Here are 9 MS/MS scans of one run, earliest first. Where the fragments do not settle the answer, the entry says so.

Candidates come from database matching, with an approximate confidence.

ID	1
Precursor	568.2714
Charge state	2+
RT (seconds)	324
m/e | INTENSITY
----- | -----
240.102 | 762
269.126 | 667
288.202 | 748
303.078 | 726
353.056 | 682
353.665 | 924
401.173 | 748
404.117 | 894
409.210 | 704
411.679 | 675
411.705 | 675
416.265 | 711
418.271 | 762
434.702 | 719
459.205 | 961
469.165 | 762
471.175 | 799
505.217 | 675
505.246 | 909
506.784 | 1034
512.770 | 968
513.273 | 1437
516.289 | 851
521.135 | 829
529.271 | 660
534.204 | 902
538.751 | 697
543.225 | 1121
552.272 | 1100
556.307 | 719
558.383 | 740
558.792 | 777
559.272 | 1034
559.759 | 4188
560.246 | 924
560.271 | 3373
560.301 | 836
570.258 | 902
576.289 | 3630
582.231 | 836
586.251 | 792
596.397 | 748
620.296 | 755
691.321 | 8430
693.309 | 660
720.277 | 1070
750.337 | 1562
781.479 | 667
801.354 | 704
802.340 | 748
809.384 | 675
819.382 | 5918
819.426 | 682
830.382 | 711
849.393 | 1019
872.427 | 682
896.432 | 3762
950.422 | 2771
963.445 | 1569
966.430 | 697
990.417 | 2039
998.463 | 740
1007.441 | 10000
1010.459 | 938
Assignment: KGMQDC[Carbamidomethyl]QVR[Methyl]
Chance of being right: 85%
Labelled peaks: 288.202 y2, 416.265 y3, 576.289 y4, 691.321 y5, 819.382 y6, 950.422 y7, 1007.441 y8, 560.246 b5, 720.277 b6, 801.354 y6-H2O, 802.340 y6-NH3, 990.417 y8-NH3, 543.225 b5-NH3, 559.272 precursor-H2O(2+), 559.759 precursor-NH3(2+)

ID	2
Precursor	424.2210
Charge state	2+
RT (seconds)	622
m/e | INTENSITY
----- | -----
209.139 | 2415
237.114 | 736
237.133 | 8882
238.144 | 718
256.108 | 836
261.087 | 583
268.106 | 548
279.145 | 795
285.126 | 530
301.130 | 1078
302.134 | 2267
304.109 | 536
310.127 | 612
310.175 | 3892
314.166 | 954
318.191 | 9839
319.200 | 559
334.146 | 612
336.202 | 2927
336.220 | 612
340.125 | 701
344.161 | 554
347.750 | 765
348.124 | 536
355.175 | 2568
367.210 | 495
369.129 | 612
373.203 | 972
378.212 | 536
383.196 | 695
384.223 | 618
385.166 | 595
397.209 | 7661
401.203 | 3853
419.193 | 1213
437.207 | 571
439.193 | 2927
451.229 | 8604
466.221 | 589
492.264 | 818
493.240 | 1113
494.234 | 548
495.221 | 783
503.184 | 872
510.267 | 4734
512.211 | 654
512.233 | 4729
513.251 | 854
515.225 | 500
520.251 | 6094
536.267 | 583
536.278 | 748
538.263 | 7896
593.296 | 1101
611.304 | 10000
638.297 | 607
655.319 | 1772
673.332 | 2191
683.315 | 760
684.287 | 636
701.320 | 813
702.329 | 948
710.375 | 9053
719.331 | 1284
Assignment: HVVDSYK
Chance of being right: 99%
Labelled peaks: 310.175 y2, 397.209 y3, 512.233 y4, 611.304 y5, 710.375 y6, 237.133 b2, 336.202 b3, 451.229 b4, 538.263 b5, 701.320 b6, 494.234 y4-H2O, 593.296 y5-H2O, 318.191 b3-H2O, 520.251 b5-H2O, 683.315 b6-H2O, 209.139 a2, 510.267 a5, 673.332 a6, 302.134 int. VDS, 401.203 int. VVDS

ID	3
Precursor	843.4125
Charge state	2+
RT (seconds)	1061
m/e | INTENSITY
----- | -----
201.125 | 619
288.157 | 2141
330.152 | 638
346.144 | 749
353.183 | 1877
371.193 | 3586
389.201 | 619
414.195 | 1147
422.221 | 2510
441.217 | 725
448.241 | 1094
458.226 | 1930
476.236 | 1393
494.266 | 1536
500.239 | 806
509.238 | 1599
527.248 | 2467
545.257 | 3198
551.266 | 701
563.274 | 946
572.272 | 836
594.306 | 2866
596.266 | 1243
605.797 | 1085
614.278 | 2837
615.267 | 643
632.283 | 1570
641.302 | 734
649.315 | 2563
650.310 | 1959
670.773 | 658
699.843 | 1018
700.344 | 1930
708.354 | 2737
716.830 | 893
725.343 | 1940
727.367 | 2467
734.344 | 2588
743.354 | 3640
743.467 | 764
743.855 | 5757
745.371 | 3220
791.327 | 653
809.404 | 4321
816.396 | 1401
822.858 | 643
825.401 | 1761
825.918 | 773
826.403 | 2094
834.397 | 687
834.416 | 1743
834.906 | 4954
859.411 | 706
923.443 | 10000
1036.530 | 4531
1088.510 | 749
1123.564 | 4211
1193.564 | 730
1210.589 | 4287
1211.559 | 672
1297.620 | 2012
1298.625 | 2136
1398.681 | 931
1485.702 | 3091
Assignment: SLTSSSSTTQKSSD[Methyl]QK
Chance of being right: 30%
Also possible: SLTSSSSTTQK[Methyl]SSDQK (5%)
Same sequence; the site is what is uncertain.
Labelled peaks for the leading candidate: 834.416 y7, 1036.530 y9, 1123.564 y10, 1210.589 y11, 605.797 y11(2+), 1297.620 y12, 649.315 y12(2+), 1485.702 y14, 743.354 y14(2+), 201.125 b2, 389.201 b4, 476.236 b5, 563.274 b6, 650.310 b7, 1193.564 y11-NH3, 734.344 y14-H2O(2+), 371.193 b4-H2O, 458.226 b5-H2O, 545.257 b6-H2O, 632.283 b7-H2O, 834.397 b9-H2O, 448.241 a5, 834.906 precursor-NH3(2+), 743.855 y14(2+) 13C, 1298.625 y12 13C

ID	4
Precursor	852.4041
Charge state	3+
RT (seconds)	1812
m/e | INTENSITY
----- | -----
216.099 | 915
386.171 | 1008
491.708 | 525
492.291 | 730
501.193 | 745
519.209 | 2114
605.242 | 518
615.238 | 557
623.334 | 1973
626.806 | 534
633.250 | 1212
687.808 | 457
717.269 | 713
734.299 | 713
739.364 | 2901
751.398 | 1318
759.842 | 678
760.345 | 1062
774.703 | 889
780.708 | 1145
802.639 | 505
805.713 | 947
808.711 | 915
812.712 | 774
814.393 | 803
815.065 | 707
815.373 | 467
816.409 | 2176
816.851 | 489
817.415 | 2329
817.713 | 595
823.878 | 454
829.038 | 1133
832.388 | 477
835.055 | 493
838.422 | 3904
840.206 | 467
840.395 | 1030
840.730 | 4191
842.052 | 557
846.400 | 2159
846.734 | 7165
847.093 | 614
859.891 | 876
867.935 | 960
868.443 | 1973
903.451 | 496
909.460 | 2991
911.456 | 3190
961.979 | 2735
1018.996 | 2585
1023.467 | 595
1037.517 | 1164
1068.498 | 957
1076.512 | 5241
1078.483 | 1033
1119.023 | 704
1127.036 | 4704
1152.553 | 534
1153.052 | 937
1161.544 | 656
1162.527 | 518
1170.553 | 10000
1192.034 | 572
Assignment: NTSTDNASTR[Methyl]P[Oxidation]QSQQASQMAFVR
Chance of being right: 40%
Labelled peaks: 492.291 y4, 623.334 y5, 751.398 y6, 838.422 y7, 909.460 y8, 1037.517 y9, 626.806 y11(2+), 961.979 y17(2+), 1018.996 y18(2+), 1076.512 y19(2+), 1127.036 y20(2+), 1170.553 y21(2+), 780.708 y21(3+), 814.393 y22(3+), 216.099 b2, 519.209 b5, 633.250 b6, 759.842 b14(2+), 823.878 b15(2+), 1161.544 y21-H2O(2+), 386.171 b4-H2O, 501.193 b5-H2O, 615.238 b6-H2O, 846.400 precursor-H2O(3+), 846.734 precursor-NH3(3+), 760.345 b14(2+) 13C

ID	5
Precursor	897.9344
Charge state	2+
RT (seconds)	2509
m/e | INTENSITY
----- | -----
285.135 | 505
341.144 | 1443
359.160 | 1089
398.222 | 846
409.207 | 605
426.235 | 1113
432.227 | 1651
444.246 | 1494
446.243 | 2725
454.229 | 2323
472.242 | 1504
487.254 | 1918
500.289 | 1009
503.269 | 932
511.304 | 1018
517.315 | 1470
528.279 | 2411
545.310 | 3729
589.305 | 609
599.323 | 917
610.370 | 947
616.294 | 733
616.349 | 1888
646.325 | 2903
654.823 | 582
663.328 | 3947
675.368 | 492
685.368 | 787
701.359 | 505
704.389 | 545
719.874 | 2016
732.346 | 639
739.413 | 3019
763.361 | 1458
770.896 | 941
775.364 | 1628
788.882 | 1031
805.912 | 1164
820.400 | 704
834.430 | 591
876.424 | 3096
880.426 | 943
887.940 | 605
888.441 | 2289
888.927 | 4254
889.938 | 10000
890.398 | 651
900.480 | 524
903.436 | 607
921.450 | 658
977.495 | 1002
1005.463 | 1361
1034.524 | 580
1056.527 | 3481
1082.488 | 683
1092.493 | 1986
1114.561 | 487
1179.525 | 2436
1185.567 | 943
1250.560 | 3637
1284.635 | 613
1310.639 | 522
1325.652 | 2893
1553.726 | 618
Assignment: no confident match

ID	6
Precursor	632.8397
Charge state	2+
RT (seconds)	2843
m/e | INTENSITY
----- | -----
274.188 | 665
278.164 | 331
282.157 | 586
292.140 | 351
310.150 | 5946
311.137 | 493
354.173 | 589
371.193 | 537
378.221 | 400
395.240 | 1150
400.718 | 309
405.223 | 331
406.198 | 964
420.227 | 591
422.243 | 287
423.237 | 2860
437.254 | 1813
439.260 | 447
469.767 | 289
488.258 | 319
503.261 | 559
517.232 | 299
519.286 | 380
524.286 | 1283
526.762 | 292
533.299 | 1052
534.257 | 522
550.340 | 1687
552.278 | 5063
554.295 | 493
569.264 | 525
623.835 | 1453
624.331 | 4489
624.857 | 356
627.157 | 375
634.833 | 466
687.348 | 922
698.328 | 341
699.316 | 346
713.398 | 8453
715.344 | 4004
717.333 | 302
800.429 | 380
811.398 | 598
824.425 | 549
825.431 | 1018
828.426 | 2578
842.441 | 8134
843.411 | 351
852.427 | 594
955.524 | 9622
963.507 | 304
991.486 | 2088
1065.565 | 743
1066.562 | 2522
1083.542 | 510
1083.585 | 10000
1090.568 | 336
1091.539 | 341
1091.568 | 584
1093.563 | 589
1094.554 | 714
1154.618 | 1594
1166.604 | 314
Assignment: unknown

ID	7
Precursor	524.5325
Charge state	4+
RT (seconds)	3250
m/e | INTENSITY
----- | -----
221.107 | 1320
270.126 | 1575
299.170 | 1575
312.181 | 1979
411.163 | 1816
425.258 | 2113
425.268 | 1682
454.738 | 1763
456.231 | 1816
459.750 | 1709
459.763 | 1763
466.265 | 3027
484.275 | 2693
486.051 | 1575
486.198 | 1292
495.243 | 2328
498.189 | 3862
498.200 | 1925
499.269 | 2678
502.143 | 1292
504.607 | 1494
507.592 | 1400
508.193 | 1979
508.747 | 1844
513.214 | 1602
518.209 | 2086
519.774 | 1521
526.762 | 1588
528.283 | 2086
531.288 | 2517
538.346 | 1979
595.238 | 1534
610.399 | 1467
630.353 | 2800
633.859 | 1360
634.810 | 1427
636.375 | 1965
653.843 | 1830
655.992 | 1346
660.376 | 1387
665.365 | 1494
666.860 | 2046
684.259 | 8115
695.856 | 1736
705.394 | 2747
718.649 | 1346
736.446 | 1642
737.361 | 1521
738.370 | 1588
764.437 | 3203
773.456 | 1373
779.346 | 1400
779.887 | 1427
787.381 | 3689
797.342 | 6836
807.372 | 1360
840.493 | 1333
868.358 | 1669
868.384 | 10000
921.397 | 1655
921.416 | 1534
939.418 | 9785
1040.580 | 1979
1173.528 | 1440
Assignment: QLLE[Dehydrated]GLQYLHENHILHR
Chance of being right: 55%
Also possible: QLLEGLQYLHE[Dehydrated]NHILHR (5%)
Same sequence; the site is what is uncertain.
Labelled peaks for the leading candidate: 312.181 y2, 425.258 y3, 538.346 y4, 459.750 y7(2+), 528.283 y8(2+), 466.265 b4, 636.375 b6, 764.437 b7, 1040.580 b9, 653.843 b11(2+), 519.774 y8-NH3(2+)

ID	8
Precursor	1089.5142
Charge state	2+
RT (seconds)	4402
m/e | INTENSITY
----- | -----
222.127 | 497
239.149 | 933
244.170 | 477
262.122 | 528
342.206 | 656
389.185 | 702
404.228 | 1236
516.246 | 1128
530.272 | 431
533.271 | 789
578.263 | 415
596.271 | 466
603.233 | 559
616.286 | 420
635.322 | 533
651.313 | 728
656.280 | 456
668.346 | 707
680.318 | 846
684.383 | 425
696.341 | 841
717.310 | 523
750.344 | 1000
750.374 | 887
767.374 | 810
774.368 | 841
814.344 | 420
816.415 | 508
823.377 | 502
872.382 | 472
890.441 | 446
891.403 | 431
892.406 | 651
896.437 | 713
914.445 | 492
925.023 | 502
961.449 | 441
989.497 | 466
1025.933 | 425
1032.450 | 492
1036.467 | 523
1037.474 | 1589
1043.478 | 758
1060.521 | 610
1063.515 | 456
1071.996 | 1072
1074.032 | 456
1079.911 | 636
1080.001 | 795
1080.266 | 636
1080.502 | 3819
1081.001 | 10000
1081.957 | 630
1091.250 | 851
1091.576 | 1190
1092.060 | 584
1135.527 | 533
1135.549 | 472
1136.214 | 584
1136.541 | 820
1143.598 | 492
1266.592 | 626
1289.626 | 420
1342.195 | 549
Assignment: no peptide assigned

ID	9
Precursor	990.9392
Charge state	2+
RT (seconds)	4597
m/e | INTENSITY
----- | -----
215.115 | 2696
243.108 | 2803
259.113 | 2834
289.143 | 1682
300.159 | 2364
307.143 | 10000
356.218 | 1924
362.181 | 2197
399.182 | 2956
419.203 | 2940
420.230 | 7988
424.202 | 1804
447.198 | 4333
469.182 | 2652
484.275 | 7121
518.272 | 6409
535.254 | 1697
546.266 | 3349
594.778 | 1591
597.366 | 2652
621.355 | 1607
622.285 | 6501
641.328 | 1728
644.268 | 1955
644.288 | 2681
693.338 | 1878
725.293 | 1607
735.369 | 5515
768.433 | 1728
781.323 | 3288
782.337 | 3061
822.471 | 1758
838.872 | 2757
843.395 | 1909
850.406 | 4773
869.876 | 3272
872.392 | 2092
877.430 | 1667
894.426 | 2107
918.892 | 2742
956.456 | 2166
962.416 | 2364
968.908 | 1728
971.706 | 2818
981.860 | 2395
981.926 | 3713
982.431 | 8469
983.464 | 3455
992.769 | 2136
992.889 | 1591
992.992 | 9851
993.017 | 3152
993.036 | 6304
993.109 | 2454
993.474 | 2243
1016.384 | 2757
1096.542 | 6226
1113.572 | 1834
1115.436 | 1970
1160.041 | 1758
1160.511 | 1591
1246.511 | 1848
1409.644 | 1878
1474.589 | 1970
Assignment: GGGAFGVFEATDDLSDIC[Carbamidomethyl]K + a sodium ion in place of a proton (+21.982 Da) (site open)
Chance of being right: 45%
Also possible: GGGAFGVFEATDDISDIC[Carbamidomethyl]K with a sodium ion in place of a proton (+21.982 Da); the site is not settled (45%)
The I/L forms fit the peaks equally well.
Labelled peaks for the leading candidate: 307.143 y2, 420.230 y3, 535.254 y4, 622.285 y5, 735.369 y6, 850.406 y7, 869.876 y15(2+), 962.416 y18(2+), 243.108 b4, 447.198 b6, 546.266 b7, 693.338 b8, 1246.511 b13, 215.115 a4, 419.203 a6, 518.272 a7, 981.926 precursor-H2O(2+), 982.431 precursor-NH3(2+)

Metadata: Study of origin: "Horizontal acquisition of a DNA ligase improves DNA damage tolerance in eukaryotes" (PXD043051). Sample source (organism): Adineta vaga. Sample details: material: whole animal soluble protein extract. enzyme=trypsin. The instrument used was timsTOF Pro.